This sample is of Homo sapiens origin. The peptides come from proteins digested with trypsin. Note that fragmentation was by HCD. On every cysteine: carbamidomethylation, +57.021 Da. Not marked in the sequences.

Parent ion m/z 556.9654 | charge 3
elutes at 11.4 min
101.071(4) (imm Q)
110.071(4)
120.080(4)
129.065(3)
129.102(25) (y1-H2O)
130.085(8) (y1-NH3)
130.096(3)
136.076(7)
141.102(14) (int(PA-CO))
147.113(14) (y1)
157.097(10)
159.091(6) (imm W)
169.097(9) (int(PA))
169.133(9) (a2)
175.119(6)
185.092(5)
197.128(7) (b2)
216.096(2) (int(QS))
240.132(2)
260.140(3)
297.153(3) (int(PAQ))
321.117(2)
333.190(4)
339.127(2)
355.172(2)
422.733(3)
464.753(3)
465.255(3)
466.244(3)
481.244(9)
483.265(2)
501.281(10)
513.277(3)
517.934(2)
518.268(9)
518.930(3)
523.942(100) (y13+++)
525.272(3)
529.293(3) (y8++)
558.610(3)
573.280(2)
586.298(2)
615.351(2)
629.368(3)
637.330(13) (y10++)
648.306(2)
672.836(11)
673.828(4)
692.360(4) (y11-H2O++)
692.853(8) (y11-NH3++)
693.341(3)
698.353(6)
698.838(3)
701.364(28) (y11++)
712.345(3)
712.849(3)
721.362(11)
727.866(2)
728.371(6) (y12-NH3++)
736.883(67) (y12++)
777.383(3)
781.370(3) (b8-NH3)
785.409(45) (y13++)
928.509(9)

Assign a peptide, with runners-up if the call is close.
VPAQSESVRRPWEK
Probability: 0.99